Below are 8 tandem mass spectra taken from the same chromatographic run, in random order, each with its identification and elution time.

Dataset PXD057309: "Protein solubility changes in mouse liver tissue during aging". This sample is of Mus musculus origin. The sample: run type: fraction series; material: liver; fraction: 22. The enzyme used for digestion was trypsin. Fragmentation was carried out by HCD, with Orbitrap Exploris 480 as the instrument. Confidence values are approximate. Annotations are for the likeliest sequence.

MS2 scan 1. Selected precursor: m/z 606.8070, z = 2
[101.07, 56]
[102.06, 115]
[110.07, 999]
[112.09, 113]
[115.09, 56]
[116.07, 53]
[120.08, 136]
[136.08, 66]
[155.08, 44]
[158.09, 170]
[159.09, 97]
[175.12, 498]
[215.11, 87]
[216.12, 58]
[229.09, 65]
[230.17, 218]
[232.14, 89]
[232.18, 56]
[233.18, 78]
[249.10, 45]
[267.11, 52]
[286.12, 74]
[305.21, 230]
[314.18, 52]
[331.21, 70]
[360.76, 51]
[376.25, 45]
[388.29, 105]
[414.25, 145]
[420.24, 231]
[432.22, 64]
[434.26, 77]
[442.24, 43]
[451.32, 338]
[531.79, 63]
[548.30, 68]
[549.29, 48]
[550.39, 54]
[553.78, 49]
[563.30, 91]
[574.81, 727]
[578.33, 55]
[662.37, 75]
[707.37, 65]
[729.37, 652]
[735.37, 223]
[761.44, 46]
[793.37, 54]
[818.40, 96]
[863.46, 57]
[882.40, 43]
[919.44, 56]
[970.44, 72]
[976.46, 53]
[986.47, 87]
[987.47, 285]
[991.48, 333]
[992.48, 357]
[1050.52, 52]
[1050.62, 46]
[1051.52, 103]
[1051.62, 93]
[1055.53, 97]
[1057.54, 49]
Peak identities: 175.12 y1 +R, 232.14 y2 +G, 331.21 y3 +V, 793.37 y6 +WEM(ox), 420.24 b1 +(tmtpro)-D, 735.37 b3 +WE, 882.40 b4 +M(ox), 158.09 y1-NH3, 215.11 y2-NH3, 314.18 y3-NH3, 414.25 y4-CH4SO, 729.37 y6-CH4SO, 818.40 b4-CH4SO, 578.33 a2, 707.37 a3, 574.81 prec-CH4SO++, 102.06 imm. E, 112.09 imm. R-NH3, 159.09 imm. W, 305.21 cleaved tag
Candidates:
#1 (tmtpro)-DWEM(ox)VGR (confident)
tR = 19.6 min

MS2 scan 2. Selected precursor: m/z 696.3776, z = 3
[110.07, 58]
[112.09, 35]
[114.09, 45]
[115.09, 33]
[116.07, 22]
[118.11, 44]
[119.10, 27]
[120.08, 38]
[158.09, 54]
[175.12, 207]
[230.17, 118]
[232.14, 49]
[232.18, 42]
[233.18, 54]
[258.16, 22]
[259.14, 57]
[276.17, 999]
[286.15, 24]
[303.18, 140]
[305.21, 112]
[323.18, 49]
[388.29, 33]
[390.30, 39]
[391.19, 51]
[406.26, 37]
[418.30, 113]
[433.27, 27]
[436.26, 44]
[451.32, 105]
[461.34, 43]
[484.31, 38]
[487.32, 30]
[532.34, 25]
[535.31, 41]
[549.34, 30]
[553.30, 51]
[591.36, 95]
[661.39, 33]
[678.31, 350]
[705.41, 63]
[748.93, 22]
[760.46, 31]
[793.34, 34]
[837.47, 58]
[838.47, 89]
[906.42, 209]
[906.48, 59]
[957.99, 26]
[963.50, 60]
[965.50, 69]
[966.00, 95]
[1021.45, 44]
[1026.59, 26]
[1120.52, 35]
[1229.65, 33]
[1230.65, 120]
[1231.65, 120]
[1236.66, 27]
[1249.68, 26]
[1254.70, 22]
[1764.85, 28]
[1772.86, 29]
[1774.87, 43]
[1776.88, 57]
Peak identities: 175.12 y1 +R, 276.17 y2 +T, 391.19 y3 +D, 678.31 y6 +SAE, 793.34 y7 +D, 906.42 y8 +L, 1021.45 y9 +D, 1120.52 y10 +V, 406.26 b1 +(tmtpro)-T, 535.31 b2 +E, 484.31 b3++ +K(tmtpro), 591.36 b5++ +VD, 705.41 b7++ +LD, 748.93 b8++ +S, 906.48 b11++ +AED, 158.09 y1-NH3, 258.16 y2-H2O, 259.14 y2-NH3, 112.09 imm. R-NH3, 305.21 cleaved tag
Candidates:
#1 (tmtpro)-TEK(tmtpro)VDLDSAEDTR (confident)
tR = 23.1 min

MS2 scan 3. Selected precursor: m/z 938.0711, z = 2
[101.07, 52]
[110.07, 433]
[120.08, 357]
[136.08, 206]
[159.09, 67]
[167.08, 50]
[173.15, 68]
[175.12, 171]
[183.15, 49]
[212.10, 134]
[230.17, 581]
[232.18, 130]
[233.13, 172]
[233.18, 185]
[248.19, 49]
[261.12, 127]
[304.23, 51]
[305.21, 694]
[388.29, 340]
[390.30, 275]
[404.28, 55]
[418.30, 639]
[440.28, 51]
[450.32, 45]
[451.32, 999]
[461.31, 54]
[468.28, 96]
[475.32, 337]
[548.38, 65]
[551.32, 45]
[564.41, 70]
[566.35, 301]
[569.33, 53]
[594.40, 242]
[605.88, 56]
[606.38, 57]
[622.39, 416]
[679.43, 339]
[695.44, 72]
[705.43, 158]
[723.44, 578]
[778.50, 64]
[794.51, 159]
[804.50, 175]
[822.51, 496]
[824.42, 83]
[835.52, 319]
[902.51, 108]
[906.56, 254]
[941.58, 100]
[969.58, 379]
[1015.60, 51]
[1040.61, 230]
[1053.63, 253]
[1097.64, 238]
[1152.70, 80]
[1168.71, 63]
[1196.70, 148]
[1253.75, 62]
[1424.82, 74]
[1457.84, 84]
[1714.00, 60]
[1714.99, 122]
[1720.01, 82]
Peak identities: 451.32 y1 +K(tmtpro), 566.35 y2 +D, 679.43 y3 +L, 778.50 y4 +V, 835.52 y5 +G, 906.56 y6 +A, 1053.63 y7 +F, 1152.70 y8 +V, 1253.75 y9 +T, 1457.84 y11 +GF, 418.30 b1 +(tmtpro)-L, 475.32 b2 +G, 622.39 b3 +F, 723.44 b4 +T, 822.51 b5 +V, 969.58 b6 +F, 1040.61 b7 +A, 1097.64 b8 +G, 1196.70 b9 +V, 1424.82 b11 +LD, 705.43 b4-H2O, 804.50 b5-H2O, 390.30 a1, 594.40 a3, 695.44 a4, 794.51 a5, 941.58 a6, 1168.71 a9, 120.08 imm. F, 305.21 cleaved tag
Candidates:
#1 (tmtpro)-LGFTVFAGVLDK(tmtpro) (confident)
tR = 92.2 min

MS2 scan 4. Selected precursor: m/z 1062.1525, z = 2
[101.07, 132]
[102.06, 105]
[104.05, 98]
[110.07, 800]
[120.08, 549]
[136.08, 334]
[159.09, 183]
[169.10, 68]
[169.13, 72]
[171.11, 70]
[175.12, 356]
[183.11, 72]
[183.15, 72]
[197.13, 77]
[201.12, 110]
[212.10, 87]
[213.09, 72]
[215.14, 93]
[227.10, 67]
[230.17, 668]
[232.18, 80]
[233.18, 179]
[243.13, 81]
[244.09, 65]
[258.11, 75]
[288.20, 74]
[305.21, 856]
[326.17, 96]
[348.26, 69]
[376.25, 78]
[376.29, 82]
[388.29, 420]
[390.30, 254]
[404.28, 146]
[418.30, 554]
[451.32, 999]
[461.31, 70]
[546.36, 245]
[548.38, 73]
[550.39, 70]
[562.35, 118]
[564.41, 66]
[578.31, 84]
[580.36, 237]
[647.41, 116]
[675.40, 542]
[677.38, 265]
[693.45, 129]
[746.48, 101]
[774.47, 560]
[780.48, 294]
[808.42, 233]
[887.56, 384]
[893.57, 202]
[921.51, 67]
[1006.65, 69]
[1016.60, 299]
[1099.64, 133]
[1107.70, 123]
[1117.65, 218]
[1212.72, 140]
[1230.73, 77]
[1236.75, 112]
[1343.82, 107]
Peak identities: 451.32 y1 +K(tmtpro), 580.36 y2 +E, 693.45 y3 +L, 780.48 y4 +S, 893.57 y5 +L, 1006.65 y6 +L, 1107.70 y7 +T, 1236.75 y8 +E, 418.30 b1 +(tmtpro)-L, 546.36 b2 +Q, 675.40 b3 +E, 774.47 b4 +V, 887.56 b5 +I, 1016.60 b6 +E, 1117.65 b7 +T, 1230.73 b8 +L, 1343.82 b9 +L, 562.35 y2-H2O, 1099.64 b7-H2O, 1212.72 b8-H2O, 390.30 a1, 647.41 a3, 746.48 a4, 183.11 int(LS-H2O), 197.13 int(TL-H2O), 201.12 int(LS), 215.14 int(TL), 243.13 int(IE), 258.11 int(QE), 101.07 imm. Q, 102.06 imm. E, 305.21 cleaved tag
Candidates:
#1 (tmtpro)-LQEVIETLLSLEK(tmtpro) (confident)
tR = 95.3 min

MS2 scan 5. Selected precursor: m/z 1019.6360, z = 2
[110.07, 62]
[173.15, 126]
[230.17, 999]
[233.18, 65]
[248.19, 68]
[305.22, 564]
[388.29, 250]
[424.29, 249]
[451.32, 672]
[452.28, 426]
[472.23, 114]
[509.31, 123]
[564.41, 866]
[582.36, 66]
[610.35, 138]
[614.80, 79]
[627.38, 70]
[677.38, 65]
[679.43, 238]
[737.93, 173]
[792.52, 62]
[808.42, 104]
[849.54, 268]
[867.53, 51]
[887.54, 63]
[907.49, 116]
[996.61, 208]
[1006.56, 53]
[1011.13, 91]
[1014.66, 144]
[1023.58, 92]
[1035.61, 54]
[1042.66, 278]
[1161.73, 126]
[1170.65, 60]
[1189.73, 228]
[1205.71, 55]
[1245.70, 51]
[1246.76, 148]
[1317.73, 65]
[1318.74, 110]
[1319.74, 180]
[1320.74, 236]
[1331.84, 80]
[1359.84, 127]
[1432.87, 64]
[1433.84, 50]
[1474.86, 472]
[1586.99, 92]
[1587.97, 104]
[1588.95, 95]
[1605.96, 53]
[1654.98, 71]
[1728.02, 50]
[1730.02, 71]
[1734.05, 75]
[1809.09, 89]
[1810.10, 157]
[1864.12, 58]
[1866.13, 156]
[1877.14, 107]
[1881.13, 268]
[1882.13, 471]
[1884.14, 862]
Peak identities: 451.32 y1 +K(tmtpro), 564.41 y2 +L, 679.43 y3 +D, 792.52 y4 +L, 849.54 y5 +G, 996.61 y6 +F, 1586.99 y9 +GTK(tmtpro), 452.28 b1 +(tmtpro)-F, 509.31 b2 +G, 610.35 b3 +T, 1042.66 b4 +K(tmtpro), 1189.73 b5 +F, 1246.76 b6 +G, 1359.84 b7 +L, 1474.86 b8 +D, 737.93 b8++, 424.29 a1, 582.36 a3, 1014.66 a4, 1161.73 a5, 1331.84 a7, 305.22 cleaved tag
Candidates:
#1 (tmtpro)-FGTK(tmtpro)FGLDLK(tmtpro) (confident)
tR = 64.9 min

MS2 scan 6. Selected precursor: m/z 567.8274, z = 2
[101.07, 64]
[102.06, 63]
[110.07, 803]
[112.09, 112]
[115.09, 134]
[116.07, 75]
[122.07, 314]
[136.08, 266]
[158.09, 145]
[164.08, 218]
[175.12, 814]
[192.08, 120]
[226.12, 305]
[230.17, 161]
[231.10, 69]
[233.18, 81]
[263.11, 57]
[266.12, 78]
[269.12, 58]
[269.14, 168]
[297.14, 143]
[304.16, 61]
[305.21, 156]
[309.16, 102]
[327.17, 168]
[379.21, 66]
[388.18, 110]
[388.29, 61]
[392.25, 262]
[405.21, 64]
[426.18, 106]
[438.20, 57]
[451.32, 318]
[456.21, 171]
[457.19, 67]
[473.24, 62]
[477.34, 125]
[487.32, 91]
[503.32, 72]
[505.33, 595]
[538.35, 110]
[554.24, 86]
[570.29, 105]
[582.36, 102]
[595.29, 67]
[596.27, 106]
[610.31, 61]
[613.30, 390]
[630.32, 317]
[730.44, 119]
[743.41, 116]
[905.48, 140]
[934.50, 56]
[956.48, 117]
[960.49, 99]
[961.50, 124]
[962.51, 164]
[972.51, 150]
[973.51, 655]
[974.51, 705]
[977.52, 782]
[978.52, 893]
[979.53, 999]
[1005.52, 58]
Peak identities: 175.12 y1 +R, 304.16 y2 +E, 405.21 y3 +T, 630.32 y5 +PQ, 743.41 y6 +L, 392.25 b1 +(tmtpro)-S, 505.33 b2 +L, 730.44 b4 +PQ, 158.09 y1-NH3, 388.18 y3-NH3, 613.30 y5-NH3, 487.32 b2-H2O, 477.34 a2, 309.16 int(PQT-H2O), 327.17 int(PQT), 456.21 int(PQTE), 101.07 imm. Q, 102.06 imm. E, 112.09 imm. R-NH3, 305.21 cleaved tag
Candidates:
#1 (tmtpro)-SLPQTER (confident)
tR = 11.2 min

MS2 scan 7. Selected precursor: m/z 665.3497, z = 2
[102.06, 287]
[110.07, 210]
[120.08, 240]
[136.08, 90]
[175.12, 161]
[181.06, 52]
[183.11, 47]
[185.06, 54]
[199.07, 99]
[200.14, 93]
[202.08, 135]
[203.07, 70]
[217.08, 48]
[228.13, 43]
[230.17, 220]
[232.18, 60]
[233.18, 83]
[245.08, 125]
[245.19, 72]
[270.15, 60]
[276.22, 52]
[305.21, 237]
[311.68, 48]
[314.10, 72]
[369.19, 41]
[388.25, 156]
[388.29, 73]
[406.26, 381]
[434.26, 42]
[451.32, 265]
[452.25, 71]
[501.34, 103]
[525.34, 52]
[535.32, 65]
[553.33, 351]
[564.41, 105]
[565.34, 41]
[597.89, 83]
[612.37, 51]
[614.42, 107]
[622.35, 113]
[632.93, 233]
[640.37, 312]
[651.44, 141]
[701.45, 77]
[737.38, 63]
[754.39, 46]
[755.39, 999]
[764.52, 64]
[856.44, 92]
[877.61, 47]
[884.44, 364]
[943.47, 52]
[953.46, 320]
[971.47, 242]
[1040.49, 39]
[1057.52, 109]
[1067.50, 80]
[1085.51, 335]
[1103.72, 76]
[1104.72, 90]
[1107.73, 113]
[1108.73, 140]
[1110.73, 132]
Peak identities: 245.19 y2 +IL, 406.26 b1 +(tmtpro)-T, 553.33 b2 +F, 640.37 b3 +S, 755.39 b4 +D, 884.44 b5 +E, 971.47 b6 +S, 1085.51 b7 +N, 535.32 b2-H2O, 622.35 b3-H2O, 737.38 b4-H2O, 953.46 b6-H2O, 1067.50 b7-H2O, 525.34 a2, 612.37 a3, 856.44 a5, 943.47 a6, 1057.52 a7, 185.06 int(SD-H2O), 199.07 int(ES-H2O), 200.14 int(NI-CO), 202.08 int(SN), 203.07 int(SD), 217.08 int(ES), 228.13 int(NI), 245.08 int(DE), 102.06 imm. E, 120.08 imm. F, 305.21 cleaved tag
Candidates:
#1 (tmtpro)-TFSDESNIL (confident)
tR = 51.0 min

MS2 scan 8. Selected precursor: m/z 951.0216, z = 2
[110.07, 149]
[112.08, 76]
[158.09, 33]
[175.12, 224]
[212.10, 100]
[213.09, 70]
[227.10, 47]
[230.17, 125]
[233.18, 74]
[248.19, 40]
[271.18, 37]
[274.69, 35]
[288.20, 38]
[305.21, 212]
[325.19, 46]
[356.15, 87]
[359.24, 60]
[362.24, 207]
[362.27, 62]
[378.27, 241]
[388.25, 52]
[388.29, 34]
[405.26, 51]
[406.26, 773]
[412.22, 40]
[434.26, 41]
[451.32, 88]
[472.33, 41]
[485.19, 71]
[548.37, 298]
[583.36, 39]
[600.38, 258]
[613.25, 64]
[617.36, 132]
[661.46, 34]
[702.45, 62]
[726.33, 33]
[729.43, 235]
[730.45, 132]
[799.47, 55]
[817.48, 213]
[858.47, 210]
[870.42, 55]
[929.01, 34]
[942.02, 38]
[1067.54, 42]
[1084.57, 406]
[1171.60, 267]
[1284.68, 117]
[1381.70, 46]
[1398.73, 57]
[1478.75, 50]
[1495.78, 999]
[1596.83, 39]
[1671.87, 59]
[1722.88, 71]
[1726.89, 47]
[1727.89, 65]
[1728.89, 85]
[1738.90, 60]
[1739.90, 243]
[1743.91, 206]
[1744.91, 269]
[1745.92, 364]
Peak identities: 175.12 y1 +R, 288.20 y2 +L, 359.24 y3 +A, 472.33 y4 +L, 600.38 y5 +Q, 729.43 y6 +E, 858.47 y7 +E, 1084.57 y9 +PE, 1171.60 y10 +S, 1284.68 y11 +L, 1398.73 y12 +N, 1495.78 y13 +P, 406.26 b1 +(tmtpro)-T, 617.36 b3 +PN, 730.45 b4 +L, 817.48 b5 +S, 158.09 y1-NH3, 271.18 y2-NH3, 583.36 y5-NH3, 1067.54 y9-NH3, 1381.70 y12-NH3, 1478.75 y13-NH3, 799.47 b5-H2O, 1596.83 b12-NH3, 378.27 a1, 702.45 a4, 942.02 prec-H2O++, 212.10 int(PN), 227.10 int(PE), 325.19 int(PNL), 356.15 int(PEE), 412.22 int(PNLS), 485.19 int(PEEE), 613.25 int(PEEEQ), 726.33 int(PEEEQL), 305.21 cleaved tag
Candidates:
#1 (tmtpro)-TPNLSPEEEQLALR (confident)
tR = 45.8 min